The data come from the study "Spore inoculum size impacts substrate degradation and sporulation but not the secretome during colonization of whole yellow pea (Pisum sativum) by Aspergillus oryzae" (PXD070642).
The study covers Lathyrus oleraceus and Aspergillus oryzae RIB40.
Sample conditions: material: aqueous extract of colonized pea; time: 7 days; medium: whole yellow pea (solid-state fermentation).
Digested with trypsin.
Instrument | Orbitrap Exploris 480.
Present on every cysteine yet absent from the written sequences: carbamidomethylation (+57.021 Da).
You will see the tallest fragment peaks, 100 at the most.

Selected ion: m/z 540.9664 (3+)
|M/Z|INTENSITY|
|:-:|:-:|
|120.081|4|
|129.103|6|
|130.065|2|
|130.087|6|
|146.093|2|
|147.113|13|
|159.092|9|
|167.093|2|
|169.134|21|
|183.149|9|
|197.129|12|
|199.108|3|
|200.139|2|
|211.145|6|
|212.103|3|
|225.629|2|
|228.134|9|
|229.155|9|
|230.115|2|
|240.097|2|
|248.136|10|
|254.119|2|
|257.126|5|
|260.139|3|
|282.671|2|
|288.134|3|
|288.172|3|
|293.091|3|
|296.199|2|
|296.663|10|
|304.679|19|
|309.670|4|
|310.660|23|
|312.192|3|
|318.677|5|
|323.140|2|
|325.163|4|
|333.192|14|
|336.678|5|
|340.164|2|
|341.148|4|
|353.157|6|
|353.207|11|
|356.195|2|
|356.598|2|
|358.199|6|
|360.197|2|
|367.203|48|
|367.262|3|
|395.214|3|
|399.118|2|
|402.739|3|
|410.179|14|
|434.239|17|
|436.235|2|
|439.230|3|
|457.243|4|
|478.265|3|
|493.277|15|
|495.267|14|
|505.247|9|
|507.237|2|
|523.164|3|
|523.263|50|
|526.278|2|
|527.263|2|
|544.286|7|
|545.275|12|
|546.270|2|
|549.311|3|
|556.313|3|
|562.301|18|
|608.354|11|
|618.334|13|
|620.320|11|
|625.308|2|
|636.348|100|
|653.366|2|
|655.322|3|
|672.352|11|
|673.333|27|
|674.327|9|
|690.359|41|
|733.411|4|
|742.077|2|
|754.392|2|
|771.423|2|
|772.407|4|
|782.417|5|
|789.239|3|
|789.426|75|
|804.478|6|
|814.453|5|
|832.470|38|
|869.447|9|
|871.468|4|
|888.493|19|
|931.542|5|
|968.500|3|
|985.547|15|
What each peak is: 636.348 [b7], 789.426 [y6], 523.263 [b6], 367.203 [b8^2], 690.359 [y5], 832.470 [b9], 673.333 [y5-NH3], 169.134 [PV-CO internal], 888.493 [y7], 562.301 [y4], 434.239 [y3], 985.547 [y8], 493.277 [y8^2], 410.179 [b5], 495.267 [a6], 333.192 [y2], 147.113 [y1], 618.334 [b7-H2O], 545.275 [y4-NH3], 197.129 [PV internal], 608.354 [a7], 672.352 [y5-H2O], 228.134 [VQ internal], 183.149 [LP-CO internal], 505.247 [b6-H2O], 159.092 [imm(W)], 544.286 [y4-H2O], 353.157 [b4], 129.103 [y1-H2O], 211.145 [LP internal], 358.199 [b8-H2O^2], 804.478 [a9], 130.087 [y1-NH3], 257.126 [QQ internal], 318.677 [b7^2], 931.542 [b10], 814.453 [b9-H2O], 336.678 [y5-H2O^2], 772.407 [y6-NH3], 309.670 [b7-H2O^2], 325.163 [a4], 871.468 [y7-NH3], 457.243 [VQQT internal], 395.214 [y6^2], 288.134 [TW internal], 212.103 [QT-H2O internal], 260.139 [TW-CO internal], 653.366 [PVVQQT internal], 356.195 [VQQ internal], 296.199 [PVV internal], 230.115 [QT internal], 771.423 [y6-H2O], 200.139 [VQ-CO internal], 436.235 [y7-NH3^2]
Matches: {"SAGHGILPVVQQTWK": 0.99}
PTMs: none
Elemental formula: C74H117N21O20
Calculated mass: 1619.8784 Da
Error: -0.6 ppm
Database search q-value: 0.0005
Neutral mass: 1619.877 Da
Residues whose order the peaks leave open: S1-H4